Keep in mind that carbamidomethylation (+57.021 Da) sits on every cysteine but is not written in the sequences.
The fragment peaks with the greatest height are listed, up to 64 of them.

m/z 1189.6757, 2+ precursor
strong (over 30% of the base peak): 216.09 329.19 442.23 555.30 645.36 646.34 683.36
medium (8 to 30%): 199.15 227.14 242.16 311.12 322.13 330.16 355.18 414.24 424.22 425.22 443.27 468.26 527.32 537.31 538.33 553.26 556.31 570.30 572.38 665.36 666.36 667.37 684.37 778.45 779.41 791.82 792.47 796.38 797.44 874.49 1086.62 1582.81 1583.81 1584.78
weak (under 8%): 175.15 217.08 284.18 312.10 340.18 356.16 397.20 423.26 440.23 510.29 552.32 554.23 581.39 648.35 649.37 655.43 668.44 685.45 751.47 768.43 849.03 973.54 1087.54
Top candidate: SQLILQIPGLNDLVNDPLLFR
Posterior probability: 0.99
Alternative assignments: nothing close
Chemical formula: C109H180N28O31; Share of listed intensity explained: 73%; Bonds covered: 12 of 20; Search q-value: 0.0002; Species: Saccharomyces cerevisiae; Neutral mass: 2377.337 Da; Residues whose order the peaks leave open: S1-Q2, P8-D12, N15-D16, P17-L19
Annotated peaks: {"329.19": "b3", "645.36": "y5", "442.23": "b4", "683.36": "b6", "216.09": "b2", "555.30": "b5", "646.34": "y5 M+1", "796.38": "b7", "1583.81": "y14 M+1", "1582.81": "y14", "666.36": "b6-NH3", "684.37": "b6 M+1", "797.44": "b7 M+1", "424.22": "b4-H2O", "665.36": "b6-H2O", "414.24": "a4", "443.27": "b4 M+1", "556.31": "b5 M+1", "537.31": "b5-H2O", "311.12": "b3-H2O", "791.82": "y14(2+)", "779.41": "b7-NH3", "527.32": "a5", "667.37": "b6-NH3 M+1", "778.45": "b7-H2O", "322.13": "y2", "1086.62": "y9", "199.15": "b2-NH3", "874.49": "y7", "175.15": "y1", "768.43": "a7", "973.54": "y8", "655.43": "a6", "1087.54": "y9 M+1"}

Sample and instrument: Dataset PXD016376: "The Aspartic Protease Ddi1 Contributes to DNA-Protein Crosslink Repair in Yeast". In terms of species, the sample is from Saccharomyces cerevisiae. Sample conditions: material: chromatin fraction. Cleavage enzyme: trypsin. Acquired on Orbitrap Fusion with HCD. Fragment m/z values are accurate only to about 0.5.